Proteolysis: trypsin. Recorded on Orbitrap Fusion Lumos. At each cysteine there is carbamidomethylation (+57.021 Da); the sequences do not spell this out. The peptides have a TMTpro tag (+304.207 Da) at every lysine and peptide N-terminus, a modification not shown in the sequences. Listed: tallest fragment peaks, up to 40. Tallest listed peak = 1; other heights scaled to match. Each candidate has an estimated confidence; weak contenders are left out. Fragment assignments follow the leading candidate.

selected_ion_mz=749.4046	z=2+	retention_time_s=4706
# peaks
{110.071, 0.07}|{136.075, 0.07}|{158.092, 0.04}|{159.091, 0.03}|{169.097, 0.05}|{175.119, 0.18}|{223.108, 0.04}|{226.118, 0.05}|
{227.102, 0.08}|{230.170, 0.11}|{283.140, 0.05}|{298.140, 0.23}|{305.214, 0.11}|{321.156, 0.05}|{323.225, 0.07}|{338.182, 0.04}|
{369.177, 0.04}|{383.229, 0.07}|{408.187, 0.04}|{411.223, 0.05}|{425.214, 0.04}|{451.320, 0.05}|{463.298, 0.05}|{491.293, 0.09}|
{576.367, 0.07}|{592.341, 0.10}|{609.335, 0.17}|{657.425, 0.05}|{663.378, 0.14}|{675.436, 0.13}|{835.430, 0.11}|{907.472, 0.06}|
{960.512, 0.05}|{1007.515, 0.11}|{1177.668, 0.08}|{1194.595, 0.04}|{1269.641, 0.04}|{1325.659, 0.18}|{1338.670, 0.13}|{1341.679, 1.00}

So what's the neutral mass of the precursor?
The neutral mass is 1496.795 Da, from (m/z − 1.00728) × 2.

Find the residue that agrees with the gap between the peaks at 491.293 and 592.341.
Observed 101.048, residue mass 101.048, matched to threonine (T).

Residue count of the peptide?
Its length is 10 residues.

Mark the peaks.
136.075  Imm-Y
158.092  y1-NH3
159.091  Imm-W
175.119  y1
298.140  int. APE
305.214  tag ion
321.156  y2-NH3
338.182  y2
369.177  int. APEA
408.187  y3-NH3
411.223  int. PEAI
425.214  y3
463.298  a1
491.293  b1
592.341  b2
609.335  y5
663.378  b3
835.430  y7
960.512  b6
1007.515  y9

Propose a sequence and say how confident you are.
WTAPEAISYR
Match confidence: high

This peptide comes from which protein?
Ephrin type-A receptor 2 (Epha2, Q03145), residues 784 to 793.

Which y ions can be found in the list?
y1, y2, y3, y5, y7 and y9.